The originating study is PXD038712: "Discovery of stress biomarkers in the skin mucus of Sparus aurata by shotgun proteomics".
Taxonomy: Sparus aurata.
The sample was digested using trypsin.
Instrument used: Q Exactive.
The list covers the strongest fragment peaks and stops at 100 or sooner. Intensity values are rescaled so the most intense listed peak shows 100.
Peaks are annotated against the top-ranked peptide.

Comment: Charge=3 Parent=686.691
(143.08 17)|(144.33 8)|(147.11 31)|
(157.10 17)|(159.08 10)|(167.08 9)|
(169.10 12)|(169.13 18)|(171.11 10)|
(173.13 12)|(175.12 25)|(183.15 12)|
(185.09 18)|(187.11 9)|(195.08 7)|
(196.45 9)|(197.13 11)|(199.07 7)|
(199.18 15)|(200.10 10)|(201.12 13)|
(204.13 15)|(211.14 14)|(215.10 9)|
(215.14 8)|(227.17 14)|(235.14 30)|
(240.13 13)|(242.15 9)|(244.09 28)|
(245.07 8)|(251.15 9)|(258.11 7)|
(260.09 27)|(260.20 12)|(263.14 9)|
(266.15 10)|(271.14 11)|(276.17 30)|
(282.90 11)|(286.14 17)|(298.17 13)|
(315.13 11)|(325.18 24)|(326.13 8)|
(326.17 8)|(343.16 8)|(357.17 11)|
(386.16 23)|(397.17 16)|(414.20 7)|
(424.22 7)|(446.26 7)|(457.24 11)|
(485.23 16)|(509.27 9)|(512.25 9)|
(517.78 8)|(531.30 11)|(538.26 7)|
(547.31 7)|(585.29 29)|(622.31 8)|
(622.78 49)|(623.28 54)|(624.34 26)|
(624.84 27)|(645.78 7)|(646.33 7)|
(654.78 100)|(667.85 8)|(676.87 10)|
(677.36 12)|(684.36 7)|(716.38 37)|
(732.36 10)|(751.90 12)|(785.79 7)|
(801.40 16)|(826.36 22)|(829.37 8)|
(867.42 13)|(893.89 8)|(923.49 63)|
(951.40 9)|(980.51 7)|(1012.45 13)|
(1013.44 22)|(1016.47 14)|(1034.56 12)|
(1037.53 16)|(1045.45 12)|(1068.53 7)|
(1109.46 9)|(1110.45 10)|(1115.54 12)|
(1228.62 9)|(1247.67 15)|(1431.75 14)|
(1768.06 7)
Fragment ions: 923.49 [y9] | 716.38 [y14²⁺] | 147.11 [y1] | 624.84 [y12²⁺ isotope] | 624.34 [y12²⁺] | 325.18 [int PLN] | 386.16 [b4] | 286.14 [int DVA] | 143.08 [b2] | 485.23 [b5] | 1037.53 [y10] | 1247.67 [y12] | 1431.75 [y14] | 298.17 [int SPL] | 240.13 [int AAP] | 751.90 [y15²⁺] | 315.13 [int AQD] | 457.24 [a5] | 357.17 [int DVAA] | 271.14 [b3] | 242.15 [int VAA] | 509.27 [int PSPLN] | 667.85 [y13²⁺] | 343.16 [int QDV] | 684.36 [y6] | 547.31 [y5] | 446.26 [y4] | 538.26 [b6-H2O] | 414.20 [int AQDV]
Match: AAQDVAAPSPLNPAAHTGLEK
Posterior probability: 99%
Modifications: none
Formula: C89H144N26O30
Monoisotopic mass: 2057.0542 Da
Share of listed intensity explained: 31%
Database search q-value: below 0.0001
From protein: non-specific serine/threonine protein kinase (CSNK1D, A0A671UAH5)
Residues: 335-355
Organism: Sparus aurata
Order not shown by the fragments: P10-L11, P13-A15, G18-E20